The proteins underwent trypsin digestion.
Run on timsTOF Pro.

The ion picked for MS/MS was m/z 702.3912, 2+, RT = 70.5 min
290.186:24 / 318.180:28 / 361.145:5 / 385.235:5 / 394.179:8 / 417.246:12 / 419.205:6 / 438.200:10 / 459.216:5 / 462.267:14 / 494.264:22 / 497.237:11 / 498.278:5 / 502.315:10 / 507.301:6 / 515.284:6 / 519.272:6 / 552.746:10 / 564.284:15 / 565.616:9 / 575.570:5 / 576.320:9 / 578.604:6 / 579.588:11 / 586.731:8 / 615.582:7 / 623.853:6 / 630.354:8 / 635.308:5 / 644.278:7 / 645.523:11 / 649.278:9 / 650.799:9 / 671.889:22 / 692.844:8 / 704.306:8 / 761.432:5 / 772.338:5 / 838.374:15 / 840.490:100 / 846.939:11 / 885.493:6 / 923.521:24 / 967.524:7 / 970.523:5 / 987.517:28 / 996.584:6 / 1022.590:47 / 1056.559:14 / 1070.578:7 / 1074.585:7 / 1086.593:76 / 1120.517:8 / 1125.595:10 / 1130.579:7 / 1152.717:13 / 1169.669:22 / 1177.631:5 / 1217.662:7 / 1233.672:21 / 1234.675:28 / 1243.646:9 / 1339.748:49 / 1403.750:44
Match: (cam)-IFVM(ox)PLEQVVR, more likely than not
Precursor neutral mass: 1402.768 Da
Fragment matches: y(5) 630.354, y(7) +PL 840.490, y(8) +M(ox) 987.517, y(8)++ 494.264, y(9) +V 1086.593, y(10) +F 1233.672, b(2) +(cam)-IF 318.180, b(3) +V 417.246, b(4) +M(ox) 564.284, b(9) 1130.579, y(8)-CH4SO 923.521, y(8)-CH4SO++ 462.267, y(9)-CH4SO 1022.590, y(10)-CH4SO 1169.669, b(8)-CH4SO 967.524, a(2) 290.186, internal FVM(ox) 394.179, y(10) M+1 1234.675